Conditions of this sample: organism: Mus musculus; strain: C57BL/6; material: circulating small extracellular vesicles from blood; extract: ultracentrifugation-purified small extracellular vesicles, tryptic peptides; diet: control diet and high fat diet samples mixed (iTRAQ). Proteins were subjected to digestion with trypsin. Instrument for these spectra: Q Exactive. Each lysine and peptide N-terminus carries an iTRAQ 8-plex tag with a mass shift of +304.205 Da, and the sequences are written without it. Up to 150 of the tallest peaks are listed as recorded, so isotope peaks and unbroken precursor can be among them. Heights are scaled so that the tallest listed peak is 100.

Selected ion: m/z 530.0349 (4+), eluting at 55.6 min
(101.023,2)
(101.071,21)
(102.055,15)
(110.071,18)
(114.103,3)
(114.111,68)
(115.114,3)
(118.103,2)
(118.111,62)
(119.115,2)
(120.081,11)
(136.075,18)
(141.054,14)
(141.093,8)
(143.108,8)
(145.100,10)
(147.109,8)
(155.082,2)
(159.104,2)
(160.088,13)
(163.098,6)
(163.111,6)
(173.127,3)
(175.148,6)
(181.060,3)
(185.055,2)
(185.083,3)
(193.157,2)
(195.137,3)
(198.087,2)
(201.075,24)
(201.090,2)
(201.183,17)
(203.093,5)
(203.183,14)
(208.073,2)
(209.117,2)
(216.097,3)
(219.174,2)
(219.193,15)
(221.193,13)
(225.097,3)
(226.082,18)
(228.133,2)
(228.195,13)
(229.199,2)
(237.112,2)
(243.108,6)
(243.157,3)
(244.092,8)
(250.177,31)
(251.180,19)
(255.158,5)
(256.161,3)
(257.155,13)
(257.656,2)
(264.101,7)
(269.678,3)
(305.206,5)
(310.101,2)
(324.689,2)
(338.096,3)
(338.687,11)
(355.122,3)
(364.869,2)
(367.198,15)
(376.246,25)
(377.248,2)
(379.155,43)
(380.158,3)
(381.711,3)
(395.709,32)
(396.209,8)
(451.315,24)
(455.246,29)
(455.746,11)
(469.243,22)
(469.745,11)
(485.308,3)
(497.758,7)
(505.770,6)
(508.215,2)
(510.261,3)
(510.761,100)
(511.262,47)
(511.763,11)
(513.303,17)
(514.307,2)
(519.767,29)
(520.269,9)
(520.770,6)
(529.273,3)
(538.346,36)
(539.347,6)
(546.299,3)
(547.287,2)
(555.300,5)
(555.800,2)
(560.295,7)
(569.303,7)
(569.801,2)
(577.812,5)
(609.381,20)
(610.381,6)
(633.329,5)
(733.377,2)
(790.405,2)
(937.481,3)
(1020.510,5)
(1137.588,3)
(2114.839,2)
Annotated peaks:
451.315: y1 +K
538.346: y2 +S
269.678: y2^2
609.381: y3 +A
376.246: b1 +A
513.303: b2 +H
257.155: b2^2
338.687: b3^2 +Y
367.198: b4^2 +G
790.405: b5 +G
395.709: b5^2
937.481: b6 +F
469.243: b6^2
519.767: b7^2 +T
1137.588: b8 +V
569.303: b8^2
633.329: b9^2 +Q
1020.510: b7-H2O
510.761: b7-H2O^2
560.295: b8-H2O^2
485.308: a2
216.097: NE-CO internal
226.082: NE-H2O internal
228.133: VQ internal
243.108: QN internal
244.092: NE internal
101.071: imm. Q
102.055: imm. E
110.071: imm. H
136.075: imm. Y
114.103: reporter ion
114.111: reporter ion
115.114: reporter ion
118.103: reporter ion
118.111: reporter ion
119.115: reporter ion
257.656: b2^2 isotope
377.248: b1 isotope
396.209: b5^2 isotope
469.745: b6^2 isotope
511.262: b7-H2O^2 isotope
511.763: b7-H2O^2 2nd isotope
514.307: b2 isotope
520.269: b7^2 isotope
520.770: b7^2 2nd isotope
539.347: y2 isotope
569.801: b8^2 isotope
610.381: y3 isotope
Call: AHYGGFTVQNEASK [0.99]
PTMs: only the fixed ones; Elemental formula: C80[13C]14H145N25[15N]2O28; Monoisotopic mass: 2116.1163 Da; Mass error: -2.7 ppm; Share of listed intensity explained: 63%; Cleavages seen: 12 of 13; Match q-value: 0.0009; Measured neutral mass: 2116.110 Da